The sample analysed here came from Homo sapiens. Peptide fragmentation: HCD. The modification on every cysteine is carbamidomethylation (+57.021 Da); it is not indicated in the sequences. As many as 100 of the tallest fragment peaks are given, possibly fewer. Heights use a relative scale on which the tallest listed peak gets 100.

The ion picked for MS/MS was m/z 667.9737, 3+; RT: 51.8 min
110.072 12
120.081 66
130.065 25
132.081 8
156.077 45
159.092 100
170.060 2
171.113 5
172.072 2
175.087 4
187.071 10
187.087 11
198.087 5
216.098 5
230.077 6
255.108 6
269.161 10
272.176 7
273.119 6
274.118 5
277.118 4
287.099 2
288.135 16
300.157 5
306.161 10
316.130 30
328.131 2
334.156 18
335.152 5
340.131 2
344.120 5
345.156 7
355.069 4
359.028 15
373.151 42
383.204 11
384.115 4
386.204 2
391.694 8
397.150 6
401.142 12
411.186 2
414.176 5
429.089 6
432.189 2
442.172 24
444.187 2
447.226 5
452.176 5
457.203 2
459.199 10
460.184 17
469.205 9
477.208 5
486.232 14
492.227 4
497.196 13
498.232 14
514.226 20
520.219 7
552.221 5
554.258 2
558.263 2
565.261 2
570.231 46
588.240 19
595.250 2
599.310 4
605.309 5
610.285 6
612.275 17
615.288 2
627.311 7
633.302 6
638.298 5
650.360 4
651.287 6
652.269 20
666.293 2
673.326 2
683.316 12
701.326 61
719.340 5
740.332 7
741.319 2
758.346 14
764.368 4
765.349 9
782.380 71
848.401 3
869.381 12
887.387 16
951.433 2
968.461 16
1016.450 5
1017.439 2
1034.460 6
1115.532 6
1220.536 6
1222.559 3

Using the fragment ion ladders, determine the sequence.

Precursor m/z = 667.9737, charge = 3+, neutral mass = 2000.899 Da.

The y ions, taken from the C-terminus, build up from water plus a proton (19.018):
y1 156.077: +137.059 = H
y2 269.161: +113.084 = L/I
y3 383.204: +114.043 = N
y4 498.232: +115.028 = D
y5 612.275: +114.043 = N
y7 782.380: +170.105 = a gap that fits A + V, or G + L/I (order open)
y8 968.461: +186.081 = W
y9 1115.532: +147.071 = F
From the last y ion to the whole peptide (MH+): 886.37 = a gap (residues unknown)

In the b series, reading runs from the N-terminus and begins at a proton (1.007):
b(n) 316.130: +315.123 = a gap that fits E + W (order open)
b(n) 373.151: +57.021 = G
b(n) 460.184: +87.033 = S
b(n) 588.240: +128.056 = Q
b(n) 701.326: +113.086 = L/I
b(n) 758.346: +57.020 = G
b(n) 887.387: +129.041 = E
b(n) 1034.460: +147.073 = F
b(n) 1220.536: +186.076 = W

Combined: [315.123 Da]GSQLGEFW[170.105 Da]NDNLH. These steps give only the mass of each gap. L stands for leucine or isoleucine, which have the same mass.

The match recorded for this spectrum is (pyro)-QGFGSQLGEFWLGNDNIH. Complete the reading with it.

(pyro)-QGF weighs 315.122, for the gap of 315.123.
LG weighs 170.106, for the gap of 170.105.
Total: 2000.902 Da calculated, 2000.899 Da from the precursor.

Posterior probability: 0.99
What each peak is:
110.07 H immonium
120.08 F immonium
156.08 y1
159.09 W immonium
171.11 internal LG
172.07 internal GN
187.07 internal GE
198.09 internal SQ-18
216.10 internal SQ
230.08 internal ND
255.11 internal GSQ-18
269.16 y2
273.12 internal GSQ
277.12 internal EF
287.10 internal GND
288.14 a3
300.16 internal LGE
306.16 internal FW-28
316.13 b3
334.16 internal FW
335.15 y6(2+)
344.12 internal NDN
345.16 a4
373.15 b4
383.20 y3
386.20 internal GSQL
391.69 y7(2+)
401.14 internal GNDN
432.19 a5
442.17 b5-18
447.23 internal LGEF
457.20 internal NDNI
460.18 b5
498.23 y4
520.22 internal GEFW
558.26 y9(2+)
570.23 b6-18
588.24 b6
595.25 y5-17
612.28 y5
652.27 y6-17
683.32 b7-18
701.33 b7
740.33 b8-18
741.32 b8-17
758.35 b8
764.37 y7-18
765.35 y7-17
782.38 y7
869.38 b9-18
887.39 b9
951.43 y8-17
968.46 y8
1016.45 b10-18
1017.44 b10-17
1034.46 b10
1115.53 y9
1220.54 b11